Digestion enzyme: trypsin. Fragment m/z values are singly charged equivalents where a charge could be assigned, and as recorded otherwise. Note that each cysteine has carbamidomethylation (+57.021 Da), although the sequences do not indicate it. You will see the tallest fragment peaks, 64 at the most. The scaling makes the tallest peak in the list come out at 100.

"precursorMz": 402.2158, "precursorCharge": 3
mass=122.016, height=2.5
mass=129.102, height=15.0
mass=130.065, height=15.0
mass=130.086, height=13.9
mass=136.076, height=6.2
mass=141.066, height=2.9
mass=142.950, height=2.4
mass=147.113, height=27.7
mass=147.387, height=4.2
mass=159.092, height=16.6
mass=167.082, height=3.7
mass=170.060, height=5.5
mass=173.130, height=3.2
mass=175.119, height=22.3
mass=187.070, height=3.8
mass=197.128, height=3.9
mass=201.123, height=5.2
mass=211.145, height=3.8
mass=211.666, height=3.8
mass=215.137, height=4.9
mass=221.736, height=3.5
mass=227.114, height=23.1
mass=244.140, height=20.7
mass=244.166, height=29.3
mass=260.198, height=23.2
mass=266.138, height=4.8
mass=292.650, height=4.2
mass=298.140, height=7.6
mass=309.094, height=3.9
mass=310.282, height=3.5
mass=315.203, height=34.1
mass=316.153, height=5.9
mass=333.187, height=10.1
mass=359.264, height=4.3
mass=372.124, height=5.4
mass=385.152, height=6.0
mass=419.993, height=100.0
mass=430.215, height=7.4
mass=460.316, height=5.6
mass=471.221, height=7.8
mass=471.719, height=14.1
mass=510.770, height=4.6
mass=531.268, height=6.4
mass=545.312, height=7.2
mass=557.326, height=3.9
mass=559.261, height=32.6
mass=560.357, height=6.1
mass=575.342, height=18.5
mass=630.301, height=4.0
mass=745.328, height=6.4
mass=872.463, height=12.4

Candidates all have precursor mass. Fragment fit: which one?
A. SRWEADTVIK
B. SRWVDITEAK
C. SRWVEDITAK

It's A: SRWEADTVIK. How many b and y ions match? 10 for A, 3 for B and 3 for C.

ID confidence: secure, 99%
Fragment ions: {"b4": 559.26, "y1": 147.11, "y2": 260.20, "b2-NH3": 227.11, "b2": 244.14, "y5": 575.34, "W immonium": 159.09, "y1-H2O": 129.10, "y1-NH3": 130.09, "internal DTV-H2O": 298.14, "b3": 430.22, "a4": 531.27, "b6": 745.33, "internal DTV": 316.15, "y4": 460.32, "y3": 359.26, "b5": 630.30, "y5-H2O": 557.33}